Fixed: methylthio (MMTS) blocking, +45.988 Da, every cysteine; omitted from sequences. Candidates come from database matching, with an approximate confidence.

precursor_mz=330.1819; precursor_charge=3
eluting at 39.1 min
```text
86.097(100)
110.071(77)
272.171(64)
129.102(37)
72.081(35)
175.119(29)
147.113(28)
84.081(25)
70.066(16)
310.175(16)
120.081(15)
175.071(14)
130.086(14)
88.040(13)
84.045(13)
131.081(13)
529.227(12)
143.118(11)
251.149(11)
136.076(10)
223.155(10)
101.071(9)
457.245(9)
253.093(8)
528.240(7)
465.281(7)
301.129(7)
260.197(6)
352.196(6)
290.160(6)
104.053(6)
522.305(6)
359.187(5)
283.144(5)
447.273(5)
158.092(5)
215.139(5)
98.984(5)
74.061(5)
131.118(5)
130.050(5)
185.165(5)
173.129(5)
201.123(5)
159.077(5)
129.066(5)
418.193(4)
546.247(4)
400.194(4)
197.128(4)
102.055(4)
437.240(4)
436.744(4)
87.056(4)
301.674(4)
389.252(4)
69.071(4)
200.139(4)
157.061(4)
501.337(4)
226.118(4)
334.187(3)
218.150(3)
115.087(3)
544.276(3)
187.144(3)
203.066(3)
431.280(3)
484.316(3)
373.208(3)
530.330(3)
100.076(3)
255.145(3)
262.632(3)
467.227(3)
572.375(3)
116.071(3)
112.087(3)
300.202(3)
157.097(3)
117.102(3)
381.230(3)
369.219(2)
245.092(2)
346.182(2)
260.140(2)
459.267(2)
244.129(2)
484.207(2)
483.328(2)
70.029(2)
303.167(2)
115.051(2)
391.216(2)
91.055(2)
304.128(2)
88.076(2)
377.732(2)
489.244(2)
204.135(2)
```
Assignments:
immonium P 70.066
immonium T 74.061
immonium L/I 86.097
immonium D 88.040
immonium H 110.071
immonium R-17 112.087
y1-17 158.092
y1 175.119
a2 223.155
b2 251.149
y2-17 255.145
y4^2 262.632
y2 272.171
b5^2 301.674
b3-18 334.187
b3 352.196
b6^2 359.187
b4-18 447.273
b4 465.281
int(TLHD) 467.227
Best match: HITLHDPR (almost certain)
PTMs: none
Monoisotopic mass: 987.5250 Da
Precursor error: -1.2 ppm
Explained intensity: 43%
Backbone bonds with an ion: 6 of 7
Protein match: Ribosome biogenesis protein YTM1 (YTM1, Q12024)
Species: Saccharomyces cerevisiae
Measured neutral mass: 987.524 Da

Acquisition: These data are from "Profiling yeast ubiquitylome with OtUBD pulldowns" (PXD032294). Biological source: Saccharomyces cerevisiae. Recorded for this sample: material: whole cell lysate, affinity pulldown eluate; medium: YPD; time: mid-exponential phase. The peptides come from proteins digested with trypsin. Run on Q Exactive.